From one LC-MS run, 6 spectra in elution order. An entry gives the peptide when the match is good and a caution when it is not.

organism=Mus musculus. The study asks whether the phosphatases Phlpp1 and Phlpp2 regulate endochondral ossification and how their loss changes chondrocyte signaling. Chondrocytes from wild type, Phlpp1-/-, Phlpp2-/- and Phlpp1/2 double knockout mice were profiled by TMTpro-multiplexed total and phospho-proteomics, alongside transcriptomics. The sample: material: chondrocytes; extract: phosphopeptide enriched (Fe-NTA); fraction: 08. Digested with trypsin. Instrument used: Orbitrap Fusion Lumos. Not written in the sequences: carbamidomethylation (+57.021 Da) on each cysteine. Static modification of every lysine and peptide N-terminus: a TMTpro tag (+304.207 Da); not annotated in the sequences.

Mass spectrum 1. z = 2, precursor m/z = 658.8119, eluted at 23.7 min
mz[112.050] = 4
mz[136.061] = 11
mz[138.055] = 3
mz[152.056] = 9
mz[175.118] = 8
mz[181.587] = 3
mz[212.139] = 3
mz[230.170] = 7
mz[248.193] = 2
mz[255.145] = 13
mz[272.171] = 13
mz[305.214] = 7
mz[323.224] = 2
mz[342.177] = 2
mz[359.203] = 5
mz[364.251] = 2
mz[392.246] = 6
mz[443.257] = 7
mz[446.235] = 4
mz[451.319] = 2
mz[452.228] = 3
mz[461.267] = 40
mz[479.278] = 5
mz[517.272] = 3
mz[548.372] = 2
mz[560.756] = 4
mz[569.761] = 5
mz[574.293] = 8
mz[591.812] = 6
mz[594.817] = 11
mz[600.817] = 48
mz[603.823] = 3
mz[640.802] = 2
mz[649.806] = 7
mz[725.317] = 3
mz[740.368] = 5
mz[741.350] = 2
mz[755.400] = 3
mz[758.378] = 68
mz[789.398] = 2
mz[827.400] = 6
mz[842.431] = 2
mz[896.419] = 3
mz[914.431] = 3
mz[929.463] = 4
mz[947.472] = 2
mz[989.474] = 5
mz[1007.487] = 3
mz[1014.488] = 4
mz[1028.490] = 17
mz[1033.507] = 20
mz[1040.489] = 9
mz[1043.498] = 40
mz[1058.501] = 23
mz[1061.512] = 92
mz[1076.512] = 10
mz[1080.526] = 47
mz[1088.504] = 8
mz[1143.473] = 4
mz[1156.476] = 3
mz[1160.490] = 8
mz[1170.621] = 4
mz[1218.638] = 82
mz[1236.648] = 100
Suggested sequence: SS[Phospho]PSGASSPR, 99%
Assigned peaks:
y1	175.12
y2	272.17
y3	359.20
y4	446.24
y5	517.27
y6	574.29
y8	758.38
b1	392.25
y2-NH3	255.15
y3-NH3	342.18
y8-H2O	740.37
y8-NH3	741.35
y9-H3PO4	827.40
b2-H3PO4	461.27
b4-H2O	725.32
b8-H3PO4	947.47
a1	364.25
precursor-H2O 2+	649.81
tag ion	305.21

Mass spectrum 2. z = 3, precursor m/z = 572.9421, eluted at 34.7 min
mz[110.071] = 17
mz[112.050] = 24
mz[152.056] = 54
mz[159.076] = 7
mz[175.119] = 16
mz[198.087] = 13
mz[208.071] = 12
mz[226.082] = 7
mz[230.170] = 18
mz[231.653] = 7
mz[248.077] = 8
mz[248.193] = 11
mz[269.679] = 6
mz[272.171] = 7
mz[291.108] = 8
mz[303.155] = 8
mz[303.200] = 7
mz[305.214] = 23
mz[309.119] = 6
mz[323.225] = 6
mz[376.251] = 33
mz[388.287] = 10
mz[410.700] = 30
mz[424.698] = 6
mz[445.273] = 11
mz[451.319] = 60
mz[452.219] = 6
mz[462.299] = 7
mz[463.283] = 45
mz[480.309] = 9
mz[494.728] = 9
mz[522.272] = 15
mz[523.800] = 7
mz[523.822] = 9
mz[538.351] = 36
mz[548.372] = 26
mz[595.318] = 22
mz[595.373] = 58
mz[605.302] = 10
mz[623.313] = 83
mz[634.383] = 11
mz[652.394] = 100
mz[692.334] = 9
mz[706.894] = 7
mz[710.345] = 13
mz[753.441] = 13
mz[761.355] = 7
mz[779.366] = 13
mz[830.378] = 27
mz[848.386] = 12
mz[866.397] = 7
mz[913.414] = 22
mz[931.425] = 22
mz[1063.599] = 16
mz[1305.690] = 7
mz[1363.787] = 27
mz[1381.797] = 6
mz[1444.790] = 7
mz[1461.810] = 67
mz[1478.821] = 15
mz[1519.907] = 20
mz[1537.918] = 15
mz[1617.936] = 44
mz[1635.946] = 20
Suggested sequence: ASCSS[Phospho]STGGSK, 60%; alternatively ASCSSS[Phospho]TGGSK, 35%
The site of the modification is ambiguous.
Assigned peaks (first sequence):
y1	451.32
y2	538.35
y2 2+	269.68
y3	595.37
y4	652.39
y5	753.44
b1	376.25
b2	463.28
b3	623.31
b4	710.35
y4-H2O	634.38
b2-H2O	445.27
b3-H2O	605.30
b4-H2O	692.33
b5-H3PO4	779.37
b6-H3PO4	866.40
a3	595.32
TG internal	159.08
tag ion	305.21

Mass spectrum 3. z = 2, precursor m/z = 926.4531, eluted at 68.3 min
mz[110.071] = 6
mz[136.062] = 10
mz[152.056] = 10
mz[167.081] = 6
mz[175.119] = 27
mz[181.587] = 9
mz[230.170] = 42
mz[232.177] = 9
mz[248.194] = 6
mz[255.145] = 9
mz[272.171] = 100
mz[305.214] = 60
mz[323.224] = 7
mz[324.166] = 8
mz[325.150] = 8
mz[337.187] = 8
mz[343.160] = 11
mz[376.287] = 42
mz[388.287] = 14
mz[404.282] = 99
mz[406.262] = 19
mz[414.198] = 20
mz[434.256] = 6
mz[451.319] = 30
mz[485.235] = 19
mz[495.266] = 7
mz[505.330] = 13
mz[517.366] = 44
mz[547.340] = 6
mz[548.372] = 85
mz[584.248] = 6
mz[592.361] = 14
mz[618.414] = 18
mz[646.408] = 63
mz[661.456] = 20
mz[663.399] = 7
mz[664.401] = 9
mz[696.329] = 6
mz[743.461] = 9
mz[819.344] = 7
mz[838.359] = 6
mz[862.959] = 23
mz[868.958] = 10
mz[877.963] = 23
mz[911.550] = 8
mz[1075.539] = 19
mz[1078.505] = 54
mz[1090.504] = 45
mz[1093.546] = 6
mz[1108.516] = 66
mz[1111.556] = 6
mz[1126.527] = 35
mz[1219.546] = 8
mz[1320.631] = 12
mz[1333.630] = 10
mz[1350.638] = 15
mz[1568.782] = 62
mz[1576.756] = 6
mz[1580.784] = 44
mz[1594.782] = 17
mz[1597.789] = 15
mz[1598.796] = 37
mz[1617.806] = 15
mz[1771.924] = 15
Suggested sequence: VIEPPAASCPSS[Phospho]PR, 80%; alternatively VIEPPAAS[Phospho]CPSSPR, 10%; alternatively VIEPPAASCPS[Phospho]SPR, 10%
The site of the modification is ambiguous.
Assigned peaks (first sequence):
y1	175.12
y2	272.17
b1	404.28
b2	517.37
b3	646.41
b4	743.46
b6	911.55
y2-NH3	255.15
y11-H3PO4	1108.52
y13-H3PO4	1350.64
a1	376.29
a3	618.41
PPAA internal	337.19
PPAASC internal	584.25
tag ion	305.21

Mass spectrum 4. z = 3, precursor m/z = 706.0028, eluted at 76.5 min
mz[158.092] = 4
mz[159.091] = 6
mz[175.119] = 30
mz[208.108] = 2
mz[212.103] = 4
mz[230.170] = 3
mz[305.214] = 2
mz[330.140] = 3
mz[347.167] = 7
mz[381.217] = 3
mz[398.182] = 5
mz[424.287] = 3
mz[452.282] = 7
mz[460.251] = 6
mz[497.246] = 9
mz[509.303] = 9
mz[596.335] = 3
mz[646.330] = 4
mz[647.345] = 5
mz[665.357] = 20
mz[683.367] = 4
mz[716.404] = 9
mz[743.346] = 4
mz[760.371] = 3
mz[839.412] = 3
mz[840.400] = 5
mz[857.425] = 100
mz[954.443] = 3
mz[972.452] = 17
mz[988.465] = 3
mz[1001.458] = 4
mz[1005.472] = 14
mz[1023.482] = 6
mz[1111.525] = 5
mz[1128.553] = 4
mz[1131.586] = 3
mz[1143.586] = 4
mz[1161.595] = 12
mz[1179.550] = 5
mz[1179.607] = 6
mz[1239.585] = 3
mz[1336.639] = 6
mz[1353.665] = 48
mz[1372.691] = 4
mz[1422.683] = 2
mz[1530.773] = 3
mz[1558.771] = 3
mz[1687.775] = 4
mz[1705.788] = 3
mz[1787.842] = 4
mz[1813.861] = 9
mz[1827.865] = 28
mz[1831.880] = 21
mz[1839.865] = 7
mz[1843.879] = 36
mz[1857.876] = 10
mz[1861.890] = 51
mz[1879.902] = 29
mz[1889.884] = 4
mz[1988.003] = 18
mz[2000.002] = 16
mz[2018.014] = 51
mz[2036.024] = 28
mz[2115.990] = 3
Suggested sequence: FGSS[Phospho]PQRDPNWIGDR, 99%
Assigned peaks:
y1	175.12
y3	347.17
y4	460.25
y5	646.33
y6	760.37
y7	857.43
y8	972.45
y9	1128.55
y11	1353.67
b1	452.28
b2	509.30
b3	596.34
y1-NH3	158.09
y3-NH3	330.14
y6-NH3	743.35
y7-H2O	839.41
y7-NH3	840.40
y8-H2O	954.44
y9-NH3	1111.53
y10-NH3	1239.59
y11-NH3	1336.64
y12-H3PO4	1422.68
b4-H3PO4	665.36
b8-H3PO4	1161.60
b10-H3PO4	1372.69
b11-H3PO4	1558.77
a1	424.29
precursor	2115.99
PN internal	212.10
PNW internal	398.18
PQRD internal	497.25
imm(W)	159.09
tag ion	305.21

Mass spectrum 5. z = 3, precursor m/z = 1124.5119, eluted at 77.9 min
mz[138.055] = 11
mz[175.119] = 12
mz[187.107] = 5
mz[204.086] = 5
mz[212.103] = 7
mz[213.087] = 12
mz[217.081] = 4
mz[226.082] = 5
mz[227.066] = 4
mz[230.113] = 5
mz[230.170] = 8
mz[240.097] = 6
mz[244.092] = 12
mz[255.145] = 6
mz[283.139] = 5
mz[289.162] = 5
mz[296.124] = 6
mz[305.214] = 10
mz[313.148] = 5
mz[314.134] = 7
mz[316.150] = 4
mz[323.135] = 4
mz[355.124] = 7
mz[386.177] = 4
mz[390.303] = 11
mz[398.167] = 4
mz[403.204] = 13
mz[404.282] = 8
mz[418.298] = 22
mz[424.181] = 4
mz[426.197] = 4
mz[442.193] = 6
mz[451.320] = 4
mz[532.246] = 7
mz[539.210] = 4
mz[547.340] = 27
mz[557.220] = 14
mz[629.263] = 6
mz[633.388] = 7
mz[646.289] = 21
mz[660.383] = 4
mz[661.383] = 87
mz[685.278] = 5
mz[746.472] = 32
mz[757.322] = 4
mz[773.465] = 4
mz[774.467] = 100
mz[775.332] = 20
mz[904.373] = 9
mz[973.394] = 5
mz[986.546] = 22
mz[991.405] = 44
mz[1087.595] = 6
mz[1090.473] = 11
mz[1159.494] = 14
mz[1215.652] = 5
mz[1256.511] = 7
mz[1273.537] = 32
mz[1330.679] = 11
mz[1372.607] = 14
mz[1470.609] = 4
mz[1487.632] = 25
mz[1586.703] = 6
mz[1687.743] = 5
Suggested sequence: LENLPDTQDQQTVDVNS[Phospho]VSEENENNR, 98%
Assigned peaks:
y1	175.12
y2	289.16
y3	403.20
y4	532.25
y5	646.29
y6	775.33
y7	904.37
y8	991.41
y9	1090.47
b1	418.30
b2	547.34
b3	661.38
b4	774.47
b6	986.55
b7	1087.60
b8	1215.65
b9	1330.68
y3-NH3	386.18
y5-NH3	629.26
y6-H2O	757.32
y8-H2O	973.39
y10-H3PO4	1159.49
y11-H3PO4	1273.54
y12-H3PO4	1372.61
y13-H3PO4	1487.63
y14-H3PO4	1586.70
y15-H3PO4	1687.74
a1	390.30
a3	633.39
a4	746.47
VS internal	187.11
TQ-H2O internal	212.10
PD internal	213.09
DT internal	217.08
EN-H2O internal	226.08
TQ internal	230.11
EN internal	244.09
PDT-H2O internal	296.12
PDT internal	314.13
TVD internal	316.15
PDTQ internal	442.19
PDTQD internal	557.22
PDTQDQ internal	685.28
tag ion	305.21

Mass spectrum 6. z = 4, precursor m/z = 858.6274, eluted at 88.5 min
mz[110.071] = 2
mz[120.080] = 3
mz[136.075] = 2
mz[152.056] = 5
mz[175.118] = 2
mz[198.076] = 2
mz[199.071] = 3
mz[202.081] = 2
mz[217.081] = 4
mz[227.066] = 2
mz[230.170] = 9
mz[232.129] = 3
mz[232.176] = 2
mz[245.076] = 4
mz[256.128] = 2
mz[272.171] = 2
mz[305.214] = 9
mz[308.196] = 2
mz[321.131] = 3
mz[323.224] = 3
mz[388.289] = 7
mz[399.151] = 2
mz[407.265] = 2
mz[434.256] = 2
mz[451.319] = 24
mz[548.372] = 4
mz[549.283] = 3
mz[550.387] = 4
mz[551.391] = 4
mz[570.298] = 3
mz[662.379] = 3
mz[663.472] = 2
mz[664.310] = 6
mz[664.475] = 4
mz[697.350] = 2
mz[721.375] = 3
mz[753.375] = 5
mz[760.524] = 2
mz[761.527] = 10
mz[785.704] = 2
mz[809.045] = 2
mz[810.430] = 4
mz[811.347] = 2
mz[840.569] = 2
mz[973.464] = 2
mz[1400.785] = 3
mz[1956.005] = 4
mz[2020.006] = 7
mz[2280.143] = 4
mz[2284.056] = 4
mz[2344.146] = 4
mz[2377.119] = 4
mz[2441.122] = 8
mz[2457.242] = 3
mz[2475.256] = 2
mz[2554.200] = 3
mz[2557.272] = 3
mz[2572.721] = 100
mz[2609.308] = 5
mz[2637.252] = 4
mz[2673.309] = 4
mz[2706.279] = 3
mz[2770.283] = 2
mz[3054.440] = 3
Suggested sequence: EDDM[Oxidation]FKDFAARS[Phospho]PS[Phospho]ASITDEDSNV, 35%; alternatively EDDM[Oxidation]FKDFAARS[Phospho]PSASITDEDS[Phospho]NV, 20%; alternatively EDDM[Oxidation]FKDFAARS[Phospho]PSASIT[Phospho]DEDSNV, 10%; alternatively EDDM[Oxidation]FKDFAARS[Phospho]PSAS[Phospho]ITDEDSNV, 10%; alternatively none of these, 25%
The site of the modification is ambiguous.
Assigned peaks (first sequence):
y2	232.13
b1	434.26
b2	549.28
b3	664.31
b4	811.35
b7 2+	753.38
b12-H3PO4	2020.01
b14-H3PO4	2284.06
imm(F)	120.08
tag ion	305.21